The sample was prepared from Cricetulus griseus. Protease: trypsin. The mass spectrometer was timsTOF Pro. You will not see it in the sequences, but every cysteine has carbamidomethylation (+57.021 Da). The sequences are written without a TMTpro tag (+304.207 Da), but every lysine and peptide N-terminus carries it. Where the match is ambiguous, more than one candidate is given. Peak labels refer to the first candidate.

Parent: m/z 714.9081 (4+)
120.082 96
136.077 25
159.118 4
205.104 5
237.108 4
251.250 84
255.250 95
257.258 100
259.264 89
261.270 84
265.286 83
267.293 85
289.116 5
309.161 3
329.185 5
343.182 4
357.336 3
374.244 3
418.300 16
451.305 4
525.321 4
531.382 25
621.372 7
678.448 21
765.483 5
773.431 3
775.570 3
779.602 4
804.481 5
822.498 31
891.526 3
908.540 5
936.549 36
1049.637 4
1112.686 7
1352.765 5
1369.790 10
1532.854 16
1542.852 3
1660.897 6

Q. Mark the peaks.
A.
y(4)	1112.69
y(5)^2	621.37
y(6)	1369.79
y(7)	1532.85
y(8)	1660.90
b(1)	418.30
b(2)	531.38
b(3)	678.45
b(4)	765.48
b(5)	822.50
b(6)	936.55
b(7)	1049.64
y(6)-NH3	1352.77
b(5)-H2O	804.48
F immonium	120.08
Y immonium	136.08

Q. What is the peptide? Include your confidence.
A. IIFSGNLFQYQEDNKK
Confidence: firm, 99%